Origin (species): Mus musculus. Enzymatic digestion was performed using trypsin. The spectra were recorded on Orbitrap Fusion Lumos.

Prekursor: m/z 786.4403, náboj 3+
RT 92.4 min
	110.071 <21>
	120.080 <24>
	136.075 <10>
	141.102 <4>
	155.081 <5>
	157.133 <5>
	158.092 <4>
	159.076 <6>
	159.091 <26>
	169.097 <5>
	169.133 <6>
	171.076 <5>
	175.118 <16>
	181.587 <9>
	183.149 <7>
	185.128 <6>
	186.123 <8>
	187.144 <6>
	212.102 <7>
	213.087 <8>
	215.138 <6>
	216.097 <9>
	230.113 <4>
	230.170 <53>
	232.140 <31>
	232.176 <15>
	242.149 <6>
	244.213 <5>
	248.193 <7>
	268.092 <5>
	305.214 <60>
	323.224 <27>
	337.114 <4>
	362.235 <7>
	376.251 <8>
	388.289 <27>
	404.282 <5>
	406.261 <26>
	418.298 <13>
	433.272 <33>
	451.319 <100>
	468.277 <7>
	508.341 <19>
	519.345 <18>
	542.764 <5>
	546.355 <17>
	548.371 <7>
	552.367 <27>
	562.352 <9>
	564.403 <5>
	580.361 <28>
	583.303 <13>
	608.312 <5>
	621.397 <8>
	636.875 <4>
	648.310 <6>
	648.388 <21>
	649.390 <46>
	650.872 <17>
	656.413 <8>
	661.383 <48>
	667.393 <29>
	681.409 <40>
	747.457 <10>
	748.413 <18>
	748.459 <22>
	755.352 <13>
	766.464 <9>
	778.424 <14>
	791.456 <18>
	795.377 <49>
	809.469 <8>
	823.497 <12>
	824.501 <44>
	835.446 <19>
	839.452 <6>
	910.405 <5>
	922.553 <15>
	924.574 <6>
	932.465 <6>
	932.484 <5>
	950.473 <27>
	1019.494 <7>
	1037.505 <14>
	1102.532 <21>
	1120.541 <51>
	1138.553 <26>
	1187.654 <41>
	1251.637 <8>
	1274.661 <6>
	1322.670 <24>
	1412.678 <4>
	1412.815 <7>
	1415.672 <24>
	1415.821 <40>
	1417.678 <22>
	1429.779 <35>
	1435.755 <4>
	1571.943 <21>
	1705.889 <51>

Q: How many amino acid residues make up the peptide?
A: It has 16 residues.

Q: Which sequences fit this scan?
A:
* [TMTpro]-QLDSSN[Deamidated]STIAILQTEK[TMTpro], confident

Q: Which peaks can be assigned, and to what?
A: 305.214 -> whole tag; 433.272 -> b1; 451.319 -> y1; 546.355 -> b2; 562.352 -> y2-H2O; 580.361 -> y2; 661.383 -> b3; 681.409 -> y3; 748.413 -> b4; 791.456 -> y4-H2O; 809.469 -> y4; 835.446 -> b5; 922.553 -> y5; 932.465 -> b6-H2O; 950.473 -> b6; 1019.494 -> b7-H2O; 1037.505 -> b7; 1120.541 -> b8-H2O; 1138.553 -> b8; 1251.637 -> b9; 1322.670 -> b10; 1435.755 -> b11

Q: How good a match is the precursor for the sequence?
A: +0.3 ppm, based on a calculated m/z of 786.4400.

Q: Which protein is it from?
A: General vesicular transport factor p115 (Uso1, Q9Z1Z0), residues 877 to 892.

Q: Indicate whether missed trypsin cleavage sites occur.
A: None present.